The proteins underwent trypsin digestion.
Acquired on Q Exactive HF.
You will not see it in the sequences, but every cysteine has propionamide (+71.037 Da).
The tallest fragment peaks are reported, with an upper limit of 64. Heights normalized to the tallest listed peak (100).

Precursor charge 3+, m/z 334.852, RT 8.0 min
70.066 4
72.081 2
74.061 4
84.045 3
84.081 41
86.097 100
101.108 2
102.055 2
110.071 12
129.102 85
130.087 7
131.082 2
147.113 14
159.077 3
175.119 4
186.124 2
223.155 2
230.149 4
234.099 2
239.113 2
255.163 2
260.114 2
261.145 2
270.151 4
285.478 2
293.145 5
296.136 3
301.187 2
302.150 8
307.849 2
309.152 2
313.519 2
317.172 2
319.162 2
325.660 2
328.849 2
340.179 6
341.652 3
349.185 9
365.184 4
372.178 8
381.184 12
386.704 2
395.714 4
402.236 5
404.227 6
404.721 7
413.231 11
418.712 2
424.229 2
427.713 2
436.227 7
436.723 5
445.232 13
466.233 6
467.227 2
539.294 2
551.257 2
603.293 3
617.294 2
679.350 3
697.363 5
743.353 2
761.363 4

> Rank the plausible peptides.
IKGTHTAM[+15.9949]K (prob. 99%)

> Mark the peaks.
74.06 y1++, 84.08 immonium K-NH3, 86.10 immonium L/I, 101.11 immonium K, 110.07 immonium H, 129.10 y1-H2O, 130.09 y1-NH3, 131.08 GT-CO internal, 147.11 y1, 159.08 GT internal, 186.12 KG internal, 230.15 y2-CH4SO, 239.11 TH internal, 270.15 y5-CH4SO++, 293.15 y5-H2O++, 296.14 GTH internal, 301.19 y3-CH4SO, 302.15 y5++, 313.52 precursor-CH4SO+++, 328.85 precursor-H2O+++, 349.19 y7-CH4SO++, 365.18 y3, 372.18 y7-H2O++, 381.18 y7++, 402.24 y4-CH4SO, 413.23 y8-CH4SO++, 424.23 KGTH internal, 436.23 y8-H2O++, 436.72 y8-NH3++, 445.23 y8++, 466.23 y4, 539.29 y5-CH4SO, 603.29 y5, 697.36 y7-CH4SO, 743.35 y7-H2O, 761.36 y7

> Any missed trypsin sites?
Yes, 1: after K2.

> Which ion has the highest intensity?
m/z 86.097 is identified as immonium L/I, representing the immonium ion of leucine or isoleucine.

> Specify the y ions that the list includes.
y1, y3, y4, y5, y7 and y8.

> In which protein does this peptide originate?
Electron transfer flavoprotein-ubiquinone oxidoreductase, mitochondrial (ETFDH, Q2KIG0), residues 397 to 405.